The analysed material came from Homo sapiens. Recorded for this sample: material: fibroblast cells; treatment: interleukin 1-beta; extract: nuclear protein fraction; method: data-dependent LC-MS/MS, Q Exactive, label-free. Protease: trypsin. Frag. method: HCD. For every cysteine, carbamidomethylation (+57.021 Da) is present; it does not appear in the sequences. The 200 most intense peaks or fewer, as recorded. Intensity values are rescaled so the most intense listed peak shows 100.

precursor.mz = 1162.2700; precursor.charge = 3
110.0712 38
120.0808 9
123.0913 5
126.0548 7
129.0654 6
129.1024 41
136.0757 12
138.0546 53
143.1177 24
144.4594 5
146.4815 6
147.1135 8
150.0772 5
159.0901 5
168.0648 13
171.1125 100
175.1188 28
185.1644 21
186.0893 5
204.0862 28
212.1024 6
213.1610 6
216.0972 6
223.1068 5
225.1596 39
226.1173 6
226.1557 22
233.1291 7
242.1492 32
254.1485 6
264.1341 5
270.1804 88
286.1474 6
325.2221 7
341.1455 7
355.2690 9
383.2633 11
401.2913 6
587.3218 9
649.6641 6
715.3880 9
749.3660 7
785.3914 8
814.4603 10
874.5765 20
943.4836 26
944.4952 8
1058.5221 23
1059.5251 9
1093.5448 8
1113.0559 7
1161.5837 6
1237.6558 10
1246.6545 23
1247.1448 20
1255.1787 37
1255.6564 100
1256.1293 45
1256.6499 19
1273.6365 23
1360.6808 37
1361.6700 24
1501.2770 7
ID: VAVIQFSDDPKVEFLLNAHSSKDEVQNAVQR at M+1 - 70%; else VAVIQFSDDPKVEFLLN(deam)AHSSKDEVQNAVQR - 15%
The 1 Da shift has two readings: isotope or deamidation.
Protein: Collagen alpha-3(VI) chain (COL6A3, P12111)
Peak assignments, taking the likeliest candidate: 110.0712 [immonium H], 120.0808 [immonium F], 143.1177 [a2], 171.1125 [b2], 175.1188 [y1], 185.1644 [internal-VI-CO], 213.1610 [internal-VI], 226.1557 [internal-PK], 242.1492 [internal-IQ], 270.1804 [b3], 286.1474 [y2-NH3], 325.2221 [internal-PKV], 355.2690 [a4], 383.2633 [b4], 587.3218 [y5], 715.3880 [y6], 749.3660 [y13^2+], 814.4603 [y7], 943.4836 [y8], 944.4952 [y8 iso1], 1058.5221 [y9], 1059.5251 [y9 iso1], 1246.6545 [y22-NH3^2+], 1255.1787 [y22^2+], 1255.6564 [y11-H2O], 1256.6499 [y11-H2O iso1], 1273.6365 [y11], 1360.6808 [y12]